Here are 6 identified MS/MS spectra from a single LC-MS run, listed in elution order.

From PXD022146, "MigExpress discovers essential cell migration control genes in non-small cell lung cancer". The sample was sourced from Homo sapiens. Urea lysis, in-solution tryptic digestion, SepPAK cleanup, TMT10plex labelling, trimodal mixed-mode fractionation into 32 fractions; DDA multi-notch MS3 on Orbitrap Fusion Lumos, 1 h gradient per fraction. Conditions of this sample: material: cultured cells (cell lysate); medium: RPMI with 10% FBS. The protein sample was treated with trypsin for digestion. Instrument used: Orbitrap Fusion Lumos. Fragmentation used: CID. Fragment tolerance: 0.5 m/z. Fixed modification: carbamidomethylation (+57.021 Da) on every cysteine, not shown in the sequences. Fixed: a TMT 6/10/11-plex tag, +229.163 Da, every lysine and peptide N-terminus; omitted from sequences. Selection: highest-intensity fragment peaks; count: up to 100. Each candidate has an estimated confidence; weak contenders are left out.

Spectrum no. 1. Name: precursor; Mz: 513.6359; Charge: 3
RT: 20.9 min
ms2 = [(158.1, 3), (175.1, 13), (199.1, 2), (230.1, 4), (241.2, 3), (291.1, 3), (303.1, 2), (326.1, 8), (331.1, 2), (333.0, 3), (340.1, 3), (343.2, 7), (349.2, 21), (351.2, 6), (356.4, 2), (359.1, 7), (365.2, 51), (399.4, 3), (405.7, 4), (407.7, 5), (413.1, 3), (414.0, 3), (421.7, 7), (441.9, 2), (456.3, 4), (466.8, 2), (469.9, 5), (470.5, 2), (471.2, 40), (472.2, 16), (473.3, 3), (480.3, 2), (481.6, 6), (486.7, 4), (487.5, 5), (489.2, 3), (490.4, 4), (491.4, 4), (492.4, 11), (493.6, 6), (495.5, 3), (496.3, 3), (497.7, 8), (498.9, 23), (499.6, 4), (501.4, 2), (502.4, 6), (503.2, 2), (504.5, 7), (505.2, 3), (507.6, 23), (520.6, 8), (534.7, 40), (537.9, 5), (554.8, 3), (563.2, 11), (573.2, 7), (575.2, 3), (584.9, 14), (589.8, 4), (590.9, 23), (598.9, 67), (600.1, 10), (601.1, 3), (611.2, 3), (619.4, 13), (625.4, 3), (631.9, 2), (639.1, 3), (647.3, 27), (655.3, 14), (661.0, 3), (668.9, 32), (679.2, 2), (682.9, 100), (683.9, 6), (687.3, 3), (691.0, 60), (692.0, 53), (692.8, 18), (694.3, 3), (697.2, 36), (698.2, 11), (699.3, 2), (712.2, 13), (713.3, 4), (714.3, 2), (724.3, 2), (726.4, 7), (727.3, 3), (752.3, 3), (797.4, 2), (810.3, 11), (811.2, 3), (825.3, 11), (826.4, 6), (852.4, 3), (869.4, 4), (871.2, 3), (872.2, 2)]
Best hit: ELTRLPEGAPAR
Reliability: 99%
Not ruled out: none found
Fragment ions:
| m/z | ion |
|---|---|
| 682.9 | b11²⁺ |
| 598.9 | b9²⁺ |
| 365.2 | b4²⁺ |
| 471.2 | y5 |
| 534.7 | b7²⁺ or y10²⁺ |
| 697.2 | y7 |
| 647.3 | b10²⁺ |
| 590.9 | y11²⁺ |
| 507.6 | prec-H2O³⁺ |
| 349.2 | y7²⁺ |
| 175.1 | y1 |
| 712.2 | b4-NH3 |
| 698.2 | y7 13C |
| 810.3 | y8 |
| 563.2 | b8²⁺ |
| 326.1 | y3-NH3 |
| 359.1 | b1 |
| 573.2 | b3 |
| 343.2 | y3 |
| 713.3 | b4-NH3 13C |
| 811.2 | y8 13C |
| 331.1 | a1 |

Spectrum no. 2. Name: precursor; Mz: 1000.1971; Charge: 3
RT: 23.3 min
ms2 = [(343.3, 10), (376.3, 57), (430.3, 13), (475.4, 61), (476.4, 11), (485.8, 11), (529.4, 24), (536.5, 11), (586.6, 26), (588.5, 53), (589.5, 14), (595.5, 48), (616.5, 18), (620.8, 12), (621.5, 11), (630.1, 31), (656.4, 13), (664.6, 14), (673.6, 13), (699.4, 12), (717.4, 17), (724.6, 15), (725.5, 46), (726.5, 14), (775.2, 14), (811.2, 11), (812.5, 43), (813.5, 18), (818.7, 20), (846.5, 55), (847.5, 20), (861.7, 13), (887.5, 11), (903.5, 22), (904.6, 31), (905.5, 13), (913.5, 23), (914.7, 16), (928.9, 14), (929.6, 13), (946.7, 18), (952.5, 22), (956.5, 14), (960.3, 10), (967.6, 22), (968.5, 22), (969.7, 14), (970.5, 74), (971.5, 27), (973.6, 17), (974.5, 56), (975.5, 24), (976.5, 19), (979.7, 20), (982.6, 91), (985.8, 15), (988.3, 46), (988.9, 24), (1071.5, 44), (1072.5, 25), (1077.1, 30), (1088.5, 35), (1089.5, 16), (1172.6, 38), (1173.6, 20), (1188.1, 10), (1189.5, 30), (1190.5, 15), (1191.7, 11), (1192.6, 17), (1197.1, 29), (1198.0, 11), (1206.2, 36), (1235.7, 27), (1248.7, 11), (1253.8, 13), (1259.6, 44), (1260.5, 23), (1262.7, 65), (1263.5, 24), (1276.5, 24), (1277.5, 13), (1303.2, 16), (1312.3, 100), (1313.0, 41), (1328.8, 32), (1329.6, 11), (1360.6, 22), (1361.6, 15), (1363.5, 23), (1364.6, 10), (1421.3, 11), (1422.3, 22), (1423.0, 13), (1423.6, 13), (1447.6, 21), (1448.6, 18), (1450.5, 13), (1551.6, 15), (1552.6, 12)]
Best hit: ISVSTEGANTSSSTSTSTTGTSHLVK
Reliability: 99%
Not ruled out: none found
Fragment ions:
| m/z | ion |
|---|---|
| 1312.3 | b25²⁺ |
| 970.5 | y7 |
| 1262.7 | b24²⁺ |
| 475.4 | y2 |
| 376.3 | y1 |
| 974.5 | b8 |
| 846.5 | b6 |
| 588.5 | y3 |
| 725.5 | y4 |
| 1071.5 | y8 |
| 1259.6 | y10 |
| 812.5 | y5 |
| 1172.6 | y9 |
| 1206.2 | b23²⁺ |
| 1088.5 | b9 |
| 1328.8 | y25²⁺ |
| 1189.5 | b10 |
| 1077.1 | y20²⁺ |
| 971.5 | y7 13C |
| 1235.7 | y23²⁺ |
| 1072.5 | y8 13C |
| 529.4 | b3 |
| 1276.5 | b11 |
| 975.5 | b8 13C |
| 913.5 | y6 |
| 1260.5 | y10 13C |
| 1363.5 | b12 |
| 903.5 | b7 |
| 1360.6 | y11 |
| 952.5 | y7-H2O |
| 1447.6 | y12 |
| 1173.6 | y9 13C |
| 847.5 | b6 13C |
| 818.7 | y14²⁺ |
| 616.5 | b4 |
| 813.5 | y5 13C |
| 1448.6 | y12 13C |
| 717.4 | b5 |
| 1089.5 | b9 13C |
| 914.7 | y6 13C |
| 724.6 | y12²⁺ |
| 1190.5 | b10 13C |
| 1551.6 | b14 |
| 1361.6 | y11 13C |
| 726.5 | y4 13C |
| 589.5 | y3 13C |
| 956.5 | b8-H2O or y17²⁺ |
| 775.2 | y13²⁺ |
| 430.3 | b2 |
| 1450.5 | b13 |
| 1277.5 | b11 13C |
| 1552.6 | b14 13C |
| 699.4 | b5-H2O or y19³⁺ |
| 476.4 | y2 13C |
| 536.5 | y8²⁺ |
| 343.3 | b1 |
| 1364.6 | b12 13C |

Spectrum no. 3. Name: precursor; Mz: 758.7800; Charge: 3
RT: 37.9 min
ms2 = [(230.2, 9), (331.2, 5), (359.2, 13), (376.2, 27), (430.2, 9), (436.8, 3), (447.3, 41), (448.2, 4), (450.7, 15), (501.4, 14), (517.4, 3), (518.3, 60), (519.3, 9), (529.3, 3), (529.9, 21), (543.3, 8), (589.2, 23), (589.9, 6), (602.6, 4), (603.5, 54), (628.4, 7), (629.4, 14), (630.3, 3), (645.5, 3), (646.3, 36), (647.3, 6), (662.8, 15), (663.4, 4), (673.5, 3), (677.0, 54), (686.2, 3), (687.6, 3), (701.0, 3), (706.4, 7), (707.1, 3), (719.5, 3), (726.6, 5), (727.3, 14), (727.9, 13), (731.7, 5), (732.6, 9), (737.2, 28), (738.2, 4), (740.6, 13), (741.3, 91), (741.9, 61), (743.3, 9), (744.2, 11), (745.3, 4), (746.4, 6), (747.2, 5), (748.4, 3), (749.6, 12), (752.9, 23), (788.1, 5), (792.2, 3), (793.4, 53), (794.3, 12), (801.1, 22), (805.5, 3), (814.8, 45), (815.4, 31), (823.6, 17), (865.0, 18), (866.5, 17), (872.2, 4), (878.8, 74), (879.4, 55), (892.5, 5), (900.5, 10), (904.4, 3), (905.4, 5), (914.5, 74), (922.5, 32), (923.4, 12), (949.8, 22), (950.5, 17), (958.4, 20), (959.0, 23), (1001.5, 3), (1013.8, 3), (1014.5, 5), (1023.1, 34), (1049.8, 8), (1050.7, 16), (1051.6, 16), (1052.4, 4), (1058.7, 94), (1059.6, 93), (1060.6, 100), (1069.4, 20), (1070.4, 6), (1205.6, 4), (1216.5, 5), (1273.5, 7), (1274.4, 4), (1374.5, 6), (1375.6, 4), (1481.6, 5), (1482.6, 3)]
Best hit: EALKTGFFEFQAAK
Reliability: 99%
Not ruled out: none found
Fragment ions:
| m/z | ion |
|---|---|
| 1058.7 | b6 |
| 741.3 | b9²⁺ |
| 914.5 | b12²⁺ |
| 878.8 | b11²⁺ |
| 518.3 | y3 |
| 677.0 | b8²⁺ |
| 603.5 | b7²⁺ |
| 793.4 | y5 |
| 814.8 | b10²⁺ |
| 447.3 | y2 |
| 646.3 | y4 |
| 922.5 | y6 |
| 376.2 | y1 |
| 959.0 | y13²⁺ |
| 752.9 | prec-H2O³⁺ |
| 529.9 | b6²⁺ |
| 1069.4 | y7 |
| 866.5 | y11²⁺ |
| 950.5 | b13²⁺ |
| 450.7 | b4²⁺ |
| 501.4 | b5²⁺ |
| 359.2 | b1 |
| 923.4 | y6 13C |
| 794.3 | y5 13C |
| 900.5 | b4 |
| 430.2 | b2 |
| 519.3 | y3 13C |
| 543.3 | b3 |
| 1273.5 | y9 |
| 1374.5 | y10 |
| 647.3 | y4 13C |
| 1070.4 | y7 13C |
| 331.2 | a1 |
| 1481.6 | b9 |
| 1216.5 | y8 |
| 448.2 | y2 13C |
| 1205.6 | b7 |
| 1274.4 | y9 13C |
| 1375.6 | y10 13C |
| 1482.6 | b9 13C |
| 904.4 | y6-H2O |
| 1001.5 | b5 |

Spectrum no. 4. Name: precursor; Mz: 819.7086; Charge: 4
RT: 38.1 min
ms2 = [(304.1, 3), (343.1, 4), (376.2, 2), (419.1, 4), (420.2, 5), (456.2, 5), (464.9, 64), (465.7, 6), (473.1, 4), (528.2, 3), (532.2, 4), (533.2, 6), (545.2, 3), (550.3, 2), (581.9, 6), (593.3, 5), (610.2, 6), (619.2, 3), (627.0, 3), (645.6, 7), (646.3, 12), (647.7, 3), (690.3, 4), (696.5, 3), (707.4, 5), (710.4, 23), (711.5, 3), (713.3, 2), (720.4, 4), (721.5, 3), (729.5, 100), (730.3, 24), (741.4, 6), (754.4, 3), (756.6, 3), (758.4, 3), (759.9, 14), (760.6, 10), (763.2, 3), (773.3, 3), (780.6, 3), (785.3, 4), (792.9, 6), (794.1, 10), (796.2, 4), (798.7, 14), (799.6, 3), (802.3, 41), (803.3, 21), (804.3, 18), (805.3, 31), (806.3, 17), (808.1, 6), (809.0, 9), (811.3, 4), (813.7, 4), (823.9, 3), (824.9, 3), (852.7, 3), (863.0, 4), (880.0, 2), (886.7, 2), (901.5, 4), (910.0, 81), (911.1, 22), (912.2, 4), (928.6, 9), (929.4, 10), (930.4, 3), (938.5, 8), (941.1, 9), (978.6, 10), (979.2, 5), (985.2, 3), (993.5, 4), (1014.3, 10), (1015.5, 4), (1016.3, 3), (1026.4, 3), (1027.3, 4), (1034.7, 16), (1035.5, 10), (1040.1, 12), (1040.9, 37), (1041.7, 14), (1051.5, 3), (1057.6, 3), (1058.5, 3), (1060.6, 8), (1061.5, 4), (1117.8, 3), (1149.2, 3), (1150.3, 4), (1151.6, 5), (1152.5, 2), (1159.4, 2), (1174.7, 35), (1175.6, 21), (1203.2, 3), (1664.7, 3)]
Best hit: LIYADKQEVQGDGPFLDGINVTIRR
Reliability: 99%
Not ruled out: none found
Fragment ions:
| m/z | ion |
|---|---|
| 729.5 | y13²⁺ |
| 910.0 | b12²⁺ |
| 464.9 | y8²⁺ |
| 1174.7 | b17²⁺ |
| 805.3 | b5 |
| 710.4 | b8²⁺ |
| 806.3 | b5 13C |
| 1034.7 | b24³⁺ |
| 759.9 | b9²⁺ |
| 646.3 | b7²⁺ |
| 929.4 | y17²⁺ or b13-H2O²⁺ |
| 941.1 | y23³⁺ |
| 928.6 | y8 |
| 938.5 | b13²⁺ |
| 1060.6 | b15²⁺ |
| 343.1 | b1 |
| 993.5 | y18²⁺ |
| 1203.2 | b18²⁺ |
| 1057.6 | y19²⁺ |
| 758.4 | y6 |

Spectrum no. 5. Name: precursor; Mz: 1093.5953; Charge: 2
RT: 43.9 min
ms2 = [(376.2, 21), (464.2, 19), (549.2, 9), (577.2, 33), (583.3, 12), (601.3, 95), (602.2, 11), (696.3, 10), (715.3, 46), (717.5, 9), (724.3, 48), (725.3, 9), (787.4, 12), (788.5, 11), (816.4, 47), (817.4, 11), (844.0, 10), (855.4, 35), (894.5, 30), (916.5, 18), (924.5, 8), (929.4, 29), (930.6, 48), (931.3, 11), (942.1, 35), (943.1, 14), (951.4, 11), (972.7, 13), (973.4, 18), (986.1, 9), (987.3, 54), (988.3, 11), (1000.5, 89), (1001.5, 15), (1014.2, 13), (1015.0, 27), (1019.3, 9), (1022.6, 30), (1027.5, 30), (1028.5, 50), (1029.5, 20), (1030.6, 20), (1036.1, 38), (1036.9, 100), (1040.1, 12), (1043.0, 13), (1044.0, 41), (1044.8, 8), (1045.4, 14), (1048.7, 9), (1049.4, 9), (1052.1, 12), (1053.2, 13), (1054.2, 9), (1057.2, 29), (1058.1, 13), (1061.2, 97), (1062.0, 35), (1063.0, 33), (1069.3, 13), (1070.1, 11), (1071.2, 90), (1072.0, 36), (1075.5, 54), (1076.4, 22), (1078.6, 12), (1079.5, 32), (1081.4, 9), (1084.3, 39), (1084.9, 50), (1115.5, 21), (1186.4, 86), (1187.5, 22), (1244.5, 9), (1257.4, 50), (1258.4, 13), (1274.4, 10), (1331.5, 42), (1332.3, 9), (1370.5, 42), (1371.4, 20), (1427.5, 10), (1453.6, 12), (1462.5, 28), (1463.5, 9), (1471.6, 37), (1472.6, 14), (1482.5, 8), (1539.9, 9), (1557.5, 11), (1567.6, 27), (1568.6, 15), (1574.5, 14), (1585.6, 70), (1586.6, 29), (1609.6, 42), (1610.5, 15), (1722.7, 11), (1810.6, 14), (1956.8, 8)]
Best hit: SFIFMSEDALTNPQK
Reliability: 90%
Not ruled out: none found
Fragment ions:
| m/z | ion |
|---|---|
| 601.3 | y3 |
| 1000.5 | y7 |
| 1186.4 | b8 |
| 1585.6 | b12 |
| 1257.4 | b9 |
| 724.3 | b4 |
| 816.4 | y5 |
| 715.3 | y4 |
| 1370.5 | b10 |
| 1609.6 | y12 |
| 1331.5 | y10 |
| 1084.3 | prec-H2O²⁺ |
| 1471.6 | b11 |
| 855.4 | b5 |
| 577.2 | b3 |
| 929.4 | y6 |
| 1586.6 | b12 13C |
| 1462.5 | y11 |
| 1567.6 | b12-H2O |
| 1187.5 | b8 13C |
| 376.2 | y1 |
| 1115.5 | y8 |
| 1371.4 | b10 13C |
| 464.2 | b2 |
| 1610.5 | y12 13C |
| 1568.6 | b12-H2O 13C |
| 1001.5 | y7 13C |
| 1472.6 | b11 13C |
| 1258.4 | b9 13C |
| 1453.6 | b11-H2O |
| 583.3 | y3-H2O |
| 1722.7 | y13 |
| 817.4 | y5 13C |
| 602.2 | y3 13C |
| 696.3 | a4 |
| 1244.5 | y9 |
| 549.2 | a3 or y8-H2O²⁺ |
| 1332.3 | y10 13C |
| 1463.5 | y11 13C |
| 725.3 | b4 13C |
| 924.5 | b6-H2O |

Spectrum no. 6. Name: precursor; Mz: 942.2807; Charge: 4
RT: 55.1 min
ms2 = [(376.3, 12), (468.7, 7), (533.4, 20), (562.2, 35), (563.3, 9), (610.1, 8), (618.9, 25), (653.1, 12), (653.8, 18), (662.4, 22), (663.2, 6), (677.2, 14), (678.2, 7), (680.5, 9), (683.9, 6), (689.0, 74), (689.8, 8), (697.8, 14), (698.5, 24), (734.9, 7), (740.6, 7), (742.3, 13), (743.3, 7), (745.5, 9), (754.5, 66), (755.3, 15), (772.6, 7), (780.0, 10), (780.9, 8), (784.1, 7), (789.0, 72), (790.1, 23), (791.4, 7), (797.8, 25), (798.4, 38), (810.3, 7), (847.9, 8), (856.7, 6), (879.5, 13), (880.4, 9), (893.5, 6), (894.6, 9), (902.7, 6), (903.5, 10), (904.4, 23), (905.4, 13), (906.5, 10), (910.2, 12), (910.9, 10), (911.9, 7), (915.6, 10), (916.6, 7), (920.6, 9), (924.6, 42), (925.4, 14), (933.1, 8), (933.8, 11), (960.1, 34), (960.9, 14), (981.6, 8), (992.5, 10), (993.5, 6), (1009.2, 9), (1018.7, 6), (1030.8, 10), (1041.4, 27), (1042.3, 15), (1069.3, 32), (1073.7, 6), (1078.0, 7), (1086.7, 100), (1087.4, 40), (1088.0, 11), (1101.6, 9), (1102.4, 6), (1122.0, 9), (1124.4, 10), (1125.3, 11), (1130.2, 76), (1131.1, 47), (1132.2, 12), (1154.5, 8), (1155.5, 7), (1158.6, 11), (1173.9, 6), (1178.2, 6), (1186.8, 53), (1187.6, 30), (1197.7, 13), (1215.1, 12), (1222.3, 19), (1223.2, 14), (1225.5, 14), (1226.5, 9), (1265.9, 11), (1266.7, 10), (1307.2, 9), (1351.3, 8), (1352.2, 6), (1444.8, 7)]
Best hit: LLGTQHGEGNSALSPLNPGELLIALHNIDSVK
Reliability: 99%
Not ruled out: none found
Fragment ions:
| m/z | ion |
|---|---|
| 1086.7 | y18²⁺ |
| 1130.2 | y19²⁺ |
| 754.5 | b13²⁺ |
| 1186.8 | y20²⁺ |
| 924.6 | y15²⁺ |
| 562.2 | y3 |
| 960.1 | b17²⁺ |
| 1041.4 | y7 |
| 618.9 | b10²⁺ |
| 797.8 | b14²⁺ |
| 904.4 | y6 |
| 662.4 | b11²⁺ |
| 533.4 | b8²⁺ |
| 1222.3 | y21²⁺ |
| 1042.3 | y7 13C |
| 1225.5 | y9 |
| 677.2 | y4 |
| 697.8 | b12²⁺ |
| 879.5 | b6 |
| 742.3 | b5 |
| 905.4 | y6 13C |
| 376.3 | y1 |
| 1265.9 | y22²⁺ |
| 1101.6 | b20²⁺ |
| 563.3 | y3 13C |
| 880.4 | b6 13C |
| 1226.5 | y9 13C |
| 1351.3 | y24²⁺ |
| 1154.5 | y8 |
| 981.6 | y16²⁺ |
| 468.7 | b7²⁺ |
| 743.3 | b5 13C |
| 1155.5 | y8 13C |
| 678.2 | y4 13C |